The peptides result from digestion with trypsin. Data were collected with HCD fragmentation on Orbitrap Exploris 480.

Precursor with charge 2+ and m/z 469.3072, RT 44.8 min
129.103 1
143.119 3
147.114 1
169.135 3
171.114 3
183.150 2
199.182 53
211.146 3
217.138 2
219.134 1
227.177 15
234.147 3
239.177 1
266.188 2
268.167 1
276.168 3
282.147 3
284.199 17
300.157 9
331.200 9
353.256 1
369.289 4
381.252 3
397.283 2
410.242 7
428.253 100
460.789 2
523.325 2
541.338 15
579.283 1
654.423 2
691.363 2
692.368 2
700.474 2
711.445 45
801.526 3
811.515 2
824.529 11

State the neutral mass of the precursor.
Taking the proton mass 1.00728 off the m/z and then multiplying by 2 gives 936.600 Da.

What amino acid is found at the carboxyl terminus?
K, that is, lysine.

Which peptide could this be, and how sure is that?
ILGILPPSK
Est. probability: 0.99

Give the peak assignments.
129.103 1 y1-H2O
143.119 3 int(LG-CO)
147.114 1 y1
169.135 3 unknown
171.114 3 int(LG)
183.150 2 int(LP-CO)
199.182 53 a2
211.146 3 int(LP)
217.138 2 unknown
219.134 1 unknown
227.177 15 b2
234.147 3 y2
239.177 1 unknown
266.188 2 b3-H2O
268.167 1 unknown
276.168 3 unknown
282.147 3 int(PPS)
284.199 17 b3
300.157 9 unknown
331.200 9 y3
353.256 1 unknown
369.289 4 a4
381.252 3 int(GILP)
397.283 2 b4
410.242 7 y4-H2O
428.253 100 y4
460.789 2 unknown
523.325 2 y5-H2O
541.338 15 y5
579.283 1 unknown
654.423 2 y6
691.363 2 unknown
692.368 2 unknown
700.474 2 unknown
711.445 45 y7
801.526 3 unknown
811.515 2 unknown
824.529 11 y8

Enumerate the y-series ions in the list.
y1, y2, y3, y4, y5, y6, y7 and y8.

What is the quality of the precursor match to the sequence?
The m/z should be 469.3077 in theory, so the error is -1.0 ppm.

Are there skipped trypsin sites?
None.